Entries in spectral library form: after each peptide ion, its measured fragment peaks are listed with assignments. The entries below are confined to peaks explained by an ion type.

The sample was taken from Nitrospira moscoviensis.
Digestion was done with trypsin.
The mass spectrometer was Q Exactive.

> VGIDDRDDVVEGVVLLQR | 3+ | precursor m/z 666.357
<peaks>
• 157.096;15 = b2
• 175.118;78 = y1
• 303.177;15 = y2
• 416.260;43 = y3
• 443.697;18 = b8^2
• 529.343;84 = y4
• 628.411;100 = y5
• 727.477;20 = y6
• 784.499;79 = y7
• 864.441;15 = y15^2
• 886.386;98 = b8
• 913.542;80 = y8
• 949.498;19 = y17^2
• 985.456;89 = b9
• 1012.608;14 = y9
• 1084.527;27 = b10
• 1270.583;32 = b12
</peaks>
Posterior probability: 99%